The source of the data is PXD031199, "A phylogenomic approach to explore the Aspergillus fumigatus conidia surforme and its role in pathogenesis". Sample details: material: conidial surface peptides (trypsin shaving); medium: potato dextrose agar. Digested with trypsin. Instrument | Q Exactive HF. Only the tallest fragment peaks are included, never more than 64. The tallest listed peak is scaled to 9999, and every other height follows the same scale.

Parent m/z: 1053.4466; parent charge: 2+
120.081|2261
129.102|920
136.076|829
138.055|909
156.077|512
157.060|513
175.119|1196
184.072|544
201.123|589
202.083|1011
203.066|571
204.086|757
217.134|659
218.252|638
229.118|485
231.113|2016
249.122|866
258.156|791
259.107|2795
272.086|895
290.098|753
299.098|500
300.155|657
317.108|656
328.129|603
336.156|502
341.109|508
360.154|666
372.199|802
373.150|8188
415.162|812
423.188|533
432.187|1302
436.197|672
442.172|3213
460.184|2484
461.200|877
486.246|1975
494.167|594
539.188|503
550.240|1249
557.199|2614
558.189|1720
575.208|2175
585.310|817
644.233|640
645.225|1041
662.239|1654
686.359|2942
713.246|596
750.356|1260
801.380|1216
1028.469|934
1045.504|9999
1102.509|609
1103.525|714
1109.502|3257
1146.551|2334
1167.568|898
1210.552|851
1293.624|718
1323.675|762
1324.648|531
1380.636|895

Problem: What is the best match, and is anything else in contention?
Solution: [Gln->pyro-Glu]-QFNSDSSFTPFDTVNNM[Oxidation]R (secure)

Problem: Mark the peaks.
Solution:
120.081 → F immonium
175.119 → y1
184.072 → NS-H2O internal
201.123 → TV internal
202.083 → NS internal
203.066 → SD internal
231.113 → a2
249.122 → FT internal
258.156 → y2-CH4SO
259.107 → b2
272.086 → SDS-H2O internal
290.098 → SDS internal
299.098 → NSD-H2O internal
317.108 → NSD internal
336.156 → SFT internal
360.154 → PFD internal
372.199 → y3-CH4SO
373.150 → b3
423.188 → SSFT internal
432.187 → a4
436.197 → y3
442.172 → b4-H2O
460.184 → b4
461.200 → TPFD internal
550.240 → y4
557.199 → b5-H2O
575.208 → b5
585.310 → y5-CH4SO
644.233 → b6-H2O
662.239 → b6
686.359 → y6-CH4SO
750.356 → y6
801.380 → y7-CH4SO
1045.504 → y9-CH4SO
1109.502 → y9
1146.551 → y10-CH4SO
1210.552 → y10
1293.624 → y11-CH4SO

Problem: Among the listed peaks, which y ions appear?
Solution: y1, y3, y4, y6, y9 and y10.

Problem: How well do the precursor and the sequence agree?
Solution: The calculated m/z equals 1053.4471; accordingly, the error equals -0.5 ppm.